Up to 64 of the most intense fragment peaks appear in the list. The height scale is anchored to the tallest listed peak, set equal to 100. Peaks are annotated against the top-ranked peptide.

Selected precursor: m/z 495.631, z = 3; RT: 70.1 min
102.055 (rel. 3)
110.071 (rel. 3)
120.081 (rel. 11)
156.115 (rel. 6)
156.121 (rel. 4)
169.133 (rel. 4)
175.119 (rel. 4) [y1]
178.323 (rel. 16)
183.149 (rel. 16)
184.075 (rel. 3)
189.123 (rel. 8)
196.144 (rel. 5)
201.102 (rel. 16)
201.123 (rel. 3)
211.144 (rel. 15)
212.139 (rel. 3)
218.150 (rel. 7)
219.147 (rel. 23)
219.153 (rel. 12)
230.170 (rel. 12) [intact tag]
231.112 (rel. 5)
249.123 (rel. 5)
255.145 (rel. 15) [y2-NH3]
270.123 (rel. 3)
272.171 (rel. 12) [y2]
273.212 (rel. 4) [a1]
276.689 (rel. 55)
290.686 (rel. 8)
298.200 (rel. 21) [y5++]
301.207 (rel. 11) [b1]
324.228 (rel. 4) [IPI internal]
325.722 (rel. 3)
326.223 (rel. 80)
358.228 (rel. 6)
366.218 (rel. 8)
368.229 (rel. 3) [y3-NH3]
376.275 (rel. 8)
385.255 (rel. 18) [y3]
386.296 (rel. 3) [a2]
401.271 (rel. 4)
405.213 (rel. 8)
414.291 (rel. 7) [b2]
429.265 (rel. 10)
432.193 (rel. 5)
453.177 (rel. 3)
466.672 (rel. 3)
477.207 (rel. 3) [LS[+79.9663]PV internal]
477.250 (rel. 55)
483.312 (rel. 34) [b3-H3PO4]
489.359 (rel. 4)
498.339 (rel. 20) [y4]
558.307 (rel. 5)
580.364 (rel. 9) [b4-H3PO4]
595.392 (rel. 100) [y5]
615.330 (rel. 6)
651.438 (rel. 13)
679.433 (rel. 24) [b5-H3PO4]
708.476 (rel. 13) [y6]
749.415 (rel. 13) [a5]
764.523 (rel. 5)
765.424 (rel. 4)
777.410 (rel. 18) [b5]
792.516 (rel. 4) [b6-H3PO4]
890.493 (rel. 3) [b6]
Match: [+229.1629]-ALS[+79.9663]PVIPIIPR
Confidence in the match: 0.99
Modified residues: a TMT 6/10/11-plex tag on the N-terminus and phosphorylation on S3 | Formula: C64[13C]4H119N15[15N]O18P | Share of listed intensity explained: 43% | Backbone bonds with an ion: 8 of 10 | Protein match: Histone-lysine N-methyltransferase 2D (Kmt2d, Q6PDK2) | Protein positions: 4787-4797 | Neutral mass: 1483.871 Da | Residues whose order the peaks leave open: S3-V5

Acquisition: Organism: Mus musculus. The sample: strain: C57BL/6J; material: quadriceps muscle; extract: TiO2 phosphopeptide enrichment (acetyl-lysine flow-through); sex: female; mixed groups: young, aged, aged + Corylin, pooled reference. Proteins were digested with trypsin. Instrument | Orbitrap Fusion Lumos.